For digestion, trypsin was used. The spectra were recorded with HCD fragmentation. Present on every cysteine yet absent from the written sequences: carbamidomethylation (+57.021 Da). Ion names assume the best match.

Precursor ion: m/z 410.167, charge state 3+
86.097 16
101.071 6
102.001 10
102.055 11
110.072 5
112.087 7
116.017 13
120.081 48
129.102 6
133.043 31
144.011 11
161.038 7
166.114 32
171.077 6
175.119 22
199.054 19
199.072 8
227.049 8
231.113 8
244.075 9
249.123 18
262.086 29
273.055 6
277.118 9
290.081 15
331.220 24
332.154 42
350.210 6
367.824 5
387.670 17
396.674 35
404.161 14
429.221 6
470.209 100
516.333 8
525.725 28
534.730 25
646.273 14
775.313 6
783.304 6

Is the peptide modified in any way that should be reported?
No, nothing to report.

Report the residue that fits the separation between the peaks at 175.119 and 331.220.
The match is arginine (R): gap 156.101, residue mass 156.101.

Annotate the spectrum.
175.119: y1 +R; 331.220: y2 +R; 166.114: y2++; 332.154: y5++ +GCD; 396.674: y6++ +E; 470.209: y7++ +F; 534.730: y8++ +E; 290.081: b2 +CE; 429.221: y3-NH3; 646.273: y5-NH3; 775.313: y6-NH3; 387.670: y6-H2O++; 525.725: y8-H2O++; 133.043: a1; 262.086: a2; 404.161: precursor-H2O+++; 249.123: internal-EF-CO; 277.118: internal-EF; 102.055: Imm-E; 112.087: Imm-R-NH3; 120.081: Imm-F

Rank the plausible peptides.
- CEFEGCDRR: 99%

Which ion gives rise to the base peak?
m/z 470.209 is labelled y7++, which refers to the last 7 residues (FEGCDRR), charge 2+.

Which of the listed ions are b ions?
b2.

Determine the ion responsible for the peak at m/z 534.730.
Ion: y8++. m/z: 534.730. Corresponds to the last 8 residues (EFEGCDRR), charge 2+.

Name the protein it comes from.
Zinc finger protein ZIC 1 (ZIC1, Q15915), residues 334 to 342; the same sequence is also encoded elsewhere (other genes: 2).